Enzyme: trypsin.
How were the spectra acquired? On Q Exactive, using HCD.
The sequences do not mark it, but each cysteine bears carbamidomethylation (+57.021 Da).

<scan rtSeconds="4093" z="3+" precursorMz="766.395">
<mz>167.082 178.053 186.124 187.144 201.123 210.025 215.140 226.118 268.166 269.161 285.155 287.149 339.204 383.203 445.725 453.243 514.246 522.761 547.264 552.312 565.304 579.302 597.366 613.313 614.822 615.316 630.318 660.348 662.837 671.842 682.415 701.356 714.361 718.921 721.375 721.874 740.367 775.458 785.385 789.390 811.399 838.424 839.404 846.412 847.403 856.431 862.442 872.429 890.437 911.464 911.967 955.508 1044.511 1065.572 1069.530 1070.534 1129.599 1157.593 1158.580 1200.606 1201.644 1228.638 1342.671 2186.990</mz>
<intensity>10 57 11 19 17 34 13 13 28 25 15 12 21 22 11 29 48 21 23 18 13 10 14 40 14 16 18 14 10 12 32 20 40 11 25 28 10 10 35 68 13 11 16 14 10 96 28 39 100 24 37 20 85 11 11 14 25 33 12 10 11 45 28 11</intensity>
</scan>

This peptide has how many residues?
Peptide length = 21 residues.

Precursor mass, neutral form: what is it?
Evaluating 3 × (m/z − 1.00728) gives 2296.163 Da.

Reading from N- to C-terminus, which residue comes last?
H, that is, histidine.

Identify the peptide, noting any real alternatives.
FRQDIETPGLANVAATVMNLH
ID confidence: secure
Other contenders: -

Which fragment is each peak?
y2+ 269.161
y3+ 383.203
y4+ 514.246
y5+ 613.313
y6+ 714.361
y8+ 856.431
y9+ 955.508
b4+ 547.264
b5+ 660.348
b6+ 789.390
b7+ 890.437
b7++ 445.725
b9+ 1044.511
b9++ 522.761
b10+ 1157.593
b10++ 579.302
b11+ 1228.638
b11++ 614.822
b12+ 1342.671
b12++ 671.842
b13++ 721.375
y8-H2O+ 838.424
y8-NH3+ 839.404
b2-NH3+ 287.149
b7-H2O+ 872.429
b12-H2O++ 662.837
a7+ 862.442
a10+ 1129.599
internal TV 201.123
internal PGL 268.166
internal ANV 285.155
internal PGLA 339.204
internal PGLAN 453.243
internal PGLANV 552.312
b13++ isotope 721.874

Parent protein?
Probable 2,3-bisphosphoglycerate-independent phosphoglycerate mutase 2 (PGM2, Q9M9K1), residues 522 to 542; it is shared, with other genes numbering 1.